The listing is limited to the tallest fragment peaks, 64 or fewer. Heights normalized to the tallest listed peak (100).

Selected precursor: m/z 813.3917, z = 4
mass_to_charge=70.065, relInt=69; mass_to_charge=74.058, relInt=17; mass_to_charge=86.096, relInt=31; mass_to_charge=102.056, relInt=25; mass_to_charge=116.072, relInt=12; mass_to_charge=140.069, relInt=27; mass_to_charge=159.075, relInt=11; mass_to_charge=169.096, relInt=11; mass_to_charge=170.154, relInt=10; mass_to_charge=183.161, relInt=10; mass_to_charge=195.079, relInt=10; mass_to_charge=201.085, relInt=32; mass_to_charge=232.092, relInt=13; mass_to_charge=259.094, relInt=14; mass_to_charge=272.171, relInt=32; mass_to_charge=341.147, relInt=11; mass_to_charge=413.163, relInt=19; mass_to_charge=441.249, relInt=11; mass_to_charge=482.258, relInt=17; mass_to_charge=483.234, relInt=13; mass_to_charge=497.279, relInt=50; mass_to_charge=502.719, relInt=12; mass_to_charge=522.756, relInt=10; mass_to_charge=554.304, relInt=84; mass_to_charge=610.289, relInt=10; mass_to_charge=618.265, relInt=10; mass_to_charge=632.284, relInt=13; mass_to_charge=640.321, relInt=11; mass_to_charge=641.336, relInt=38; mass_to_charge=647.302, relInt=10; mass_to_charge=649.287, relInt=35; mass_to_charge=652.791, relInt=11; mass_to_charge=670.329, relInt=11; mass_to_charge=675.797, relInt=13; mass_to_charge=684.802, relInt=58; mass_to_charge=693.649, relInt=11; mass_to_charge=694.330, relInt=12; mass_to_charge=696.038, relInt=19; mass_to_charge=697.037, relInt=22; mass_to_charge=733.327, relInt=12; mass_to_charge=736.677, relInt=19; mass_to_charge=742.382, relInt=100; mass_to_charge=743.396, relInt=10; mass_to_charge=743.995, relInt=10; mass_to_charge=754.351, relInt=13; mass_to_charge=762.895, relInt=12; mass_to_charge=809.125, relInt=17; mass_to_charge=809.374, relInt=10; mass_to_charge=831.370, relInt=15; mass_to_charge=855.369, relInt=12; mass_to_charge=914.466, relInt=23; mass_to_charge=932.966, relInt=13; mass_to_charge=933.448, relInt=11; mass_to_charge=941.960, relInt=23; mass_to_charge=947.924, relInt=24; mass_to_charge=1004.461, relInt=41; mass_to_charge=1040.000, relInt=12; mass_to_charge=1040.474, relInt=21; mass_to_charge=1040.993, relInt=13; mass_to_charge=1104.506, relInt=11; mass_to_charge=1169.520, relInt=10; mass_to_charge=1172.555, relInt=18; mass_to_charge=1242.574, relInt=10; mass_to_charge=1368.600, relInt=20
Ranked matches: {"EKTHQEATDAGEAPSSSPALAEETATSGPQPR": 0.90}
Mods: none | Mass error: +10.9 ppm | Explained intensity: 71% | Backbone bonds with an ion: 15 of 31 | Organism: Haloferax mediterranei | Order not shown by the fragments: E1-D9, A10-E12, P18-A19, T24-A25, P29-Q30, P31-R32
Assignments: 272.171 y2, 497.279 y4, 554.304 y5, 641.336 y6, 742.382 y7, 914.466 y9, 1172.555 y11, 762.895 y15^2+, 941.960 y19^2+, 1040.474 b9, 649.287 b12^2+, 1368.600 b13, 684.802 b13^2+, 733.327 b14^2+, 947.924 b19^2+, 632.284 b19^3+, 1004.461 b20^2+, 693.649 b21^3+, 1104.506 b22^2+, 736.677 b22^3+, 670.329 y13-17^2+, 932.966 y19-18^2+, 933.448 y19-17^2+, 675.797 b13-18^2+, 855.369 b17-17^2+, 102.056 a1, 809.125 precursor-17^4+, 169.096 internal AP, 201.085 internal EA, 259.094 internal EE, 482.258 internal PALAE, 70.065 imm(P), 86.096 imm(L/I), 809.374 precursor-17^4+ isotope

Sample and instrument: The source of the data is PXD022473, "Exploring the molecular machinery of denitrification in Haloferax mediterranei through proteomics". The material is from Haloferax mediterranei ATCC 33500. Experimental condition: strain: R-4 (ATCC 33500); material: membrane fraction (detergent micelles); genotype: wild type; treatment: anaerobic with 50 mM nitrate (denitrifying); time: 6 days anaerobic incubation; medium: 20% salt water with 0.5% yeast extract; extract: Triton X-100 solubilised membrane proteins; method: reversed-phase peptide LC, positive ESI QTOF, Auto MS/MS. Enzyme: trypsin. How were the ions fragmented? By CID.